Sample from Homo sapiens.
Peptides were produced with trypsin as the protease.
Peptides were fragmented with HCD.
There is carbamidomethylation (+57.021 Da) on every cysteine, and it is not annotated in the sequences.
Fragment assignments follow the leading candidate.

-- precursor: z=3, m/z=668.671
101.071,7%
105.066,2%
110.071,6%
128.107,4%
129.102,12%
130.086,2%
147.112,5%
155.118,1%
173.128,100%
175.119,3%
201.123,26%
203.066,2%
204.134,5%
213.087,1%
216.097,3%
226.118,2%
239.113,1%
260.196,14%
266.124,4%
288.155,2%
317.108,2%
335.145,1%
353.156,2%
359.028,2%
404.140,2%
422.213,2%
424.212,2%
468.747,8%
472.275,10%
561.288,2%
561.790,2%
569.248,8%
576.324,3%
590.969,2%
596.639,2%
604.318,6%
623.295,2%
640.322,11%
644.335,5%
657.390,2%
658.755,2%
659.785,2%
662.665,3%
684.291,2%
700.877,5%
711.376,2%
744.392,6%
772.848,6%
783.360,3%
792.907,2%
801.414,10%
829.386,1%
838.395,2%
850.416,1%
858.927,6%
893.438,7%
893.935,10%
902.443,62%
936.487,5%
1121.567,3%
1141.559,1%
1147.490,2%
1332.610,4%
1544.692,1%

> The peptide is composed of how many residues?
Number of residues: 19.

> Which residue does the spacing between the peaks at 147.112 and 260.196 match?
A difference of 113.084 is observed; it matches leucine or isoleucine (L/I), residue mass 113.084.

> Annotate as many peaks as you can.
129.102: y(1)-H2O, 130.086: y(1)-NH3, 147.112: y(1), 173.128: a(2), 201.123: b(2), 203.066: int SD, 213.087: int PD, 260.196: y(2), 288.155: b(3), 317.108: int SDN, 404.140: int SDNS, 472.275: y(4), 644.335: y(12)++, 657.390: y(6), 662.665: precursor-H2O+++, 700.877: y(13)++, 744.392: y(14)++, 792.907: y(15)-NH3++, 801.414: y(15)++, 850.416: y(16)-NH3++, 858.927: y(16)++, 893.438: y(17)-H2O++, 893.935: y(17)-NH3++, 902.443: y(17)++

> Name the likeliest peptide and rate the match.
{"TVSDNSLSNSRGEGKPDLK": "almost certain, 99%"}

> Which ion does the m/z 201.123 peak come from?
The peak at m/z 201.123 is assigned to b(2), which represents the first 2 residues (TV), charge 1+.